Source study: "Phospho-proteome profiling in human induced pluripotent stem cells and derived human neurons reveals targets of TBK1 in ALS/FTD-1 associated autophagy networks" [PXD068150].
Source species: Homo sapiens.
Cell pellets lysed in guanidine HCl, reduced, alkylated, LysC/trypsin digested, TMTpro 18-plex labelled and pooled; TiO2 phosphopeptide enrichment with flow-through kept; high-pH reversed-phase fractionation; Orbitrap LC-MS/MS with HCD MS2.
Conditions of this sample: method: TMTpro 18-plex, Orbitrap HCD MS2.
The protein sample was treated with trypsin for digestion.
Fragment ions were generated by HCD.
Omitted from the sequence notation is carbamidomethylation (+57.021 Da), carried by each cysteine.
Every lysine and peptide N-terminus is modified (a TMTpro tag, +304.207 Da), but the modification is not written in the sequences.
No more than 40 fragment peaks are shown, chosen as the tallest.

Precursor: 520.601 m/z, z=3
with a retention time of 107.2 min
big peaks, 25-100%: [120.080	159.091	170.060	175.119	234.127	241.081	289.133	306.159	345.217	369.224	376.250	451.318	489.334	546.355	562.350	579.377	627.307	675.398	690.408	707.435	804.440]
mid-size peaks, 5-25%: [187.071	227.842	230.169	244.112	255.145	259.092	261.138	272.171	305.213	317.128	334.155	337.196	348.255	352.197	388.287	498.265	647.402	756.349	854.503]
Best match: ALGEEEEEPPR (near certain, 99%)
Formula: C60[13C]7H107N15[15N]2O25 | Explained intensity: 42% | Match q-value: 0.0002 | Taxon: Homo sapiens | Neutral mass: 1558.781 Da | Stretches of unproven order: none
Peak identities: 369.224 -> y3; 675.398 -> b4; 376.250 -> b1; 546.355 -> b3; 175.119 -> y1; 489.334 -> b2; 804.440 -> b5; 627.307 -> y5; 756.349 -> y6; 305.213 -> tag ion; 352.197 -> y3-NH3; 272.171 -> y2; 255.145 -> y2-NH3; 498.265 -> y4; 647.402 -> a4; 348.255 -> a1